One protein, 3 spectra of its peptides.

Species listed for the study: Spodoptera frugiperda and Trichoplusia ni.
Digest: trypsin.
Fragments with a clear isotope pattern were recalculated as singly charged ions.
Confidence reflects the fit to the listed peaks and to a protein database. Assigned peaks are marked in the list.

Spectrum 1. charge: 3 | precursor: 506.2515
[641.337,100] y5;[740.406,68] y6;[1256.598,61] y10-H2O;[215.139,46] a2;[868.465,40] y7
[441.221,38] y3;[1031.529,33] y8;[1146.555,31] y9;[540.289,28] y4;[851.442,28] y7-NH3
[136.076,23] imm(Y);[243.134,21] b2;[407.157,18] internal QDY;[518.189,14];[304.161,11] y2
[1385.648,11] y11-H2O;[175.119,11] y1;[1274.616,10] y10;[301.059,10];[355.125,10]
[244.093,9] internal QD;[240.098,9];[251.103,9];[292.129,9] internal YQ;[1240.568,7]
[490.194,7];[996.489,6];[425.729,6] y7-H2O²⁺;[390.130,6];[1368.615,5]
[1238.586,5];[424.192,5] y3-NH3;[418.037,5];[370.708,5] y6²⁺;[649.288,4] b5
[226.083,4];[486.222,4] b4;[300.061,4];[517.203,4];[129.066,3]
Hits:
1) LEQDYQVTVHER, 99%

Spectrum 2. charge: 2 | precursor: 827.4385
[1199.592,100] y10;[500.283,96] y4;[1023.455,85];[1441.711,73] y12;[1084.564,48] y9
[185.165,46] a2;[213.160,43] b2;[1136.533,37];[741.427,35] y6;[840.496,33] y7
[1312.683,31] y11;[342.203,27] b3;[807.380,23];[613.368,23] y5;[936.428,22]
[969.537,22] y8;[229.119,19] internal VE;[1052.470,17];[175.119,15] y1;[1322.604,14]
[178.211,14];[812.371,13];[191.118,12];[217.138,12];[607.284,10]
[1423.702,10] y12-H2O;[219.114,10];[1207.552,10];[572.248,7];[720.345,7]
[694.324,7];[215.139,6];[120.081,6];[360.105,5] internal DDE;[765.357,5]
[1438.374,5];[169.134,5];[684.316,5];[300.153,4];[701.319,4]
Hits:
1) IVEIDDEVQIPVER, 99%

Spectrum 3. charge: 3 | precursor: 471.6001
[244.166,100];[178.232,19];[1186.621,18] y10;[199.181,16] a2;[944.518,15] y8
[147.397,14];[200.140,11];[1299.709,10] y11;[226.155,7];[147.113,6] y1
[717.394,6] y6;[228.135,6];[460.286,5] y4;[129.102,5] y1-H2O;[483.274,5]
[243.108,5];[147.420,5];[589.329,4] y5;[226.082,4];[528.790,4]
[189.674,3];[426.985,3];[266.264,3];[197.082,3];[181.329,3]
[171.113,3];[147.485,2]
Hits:
1) ILNQNLQEGQKK, 99%

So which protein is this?
Vacuolar protein sorting-associated protein 13 (LOC113507727, A0A7E5X254, Trichoplusia ni).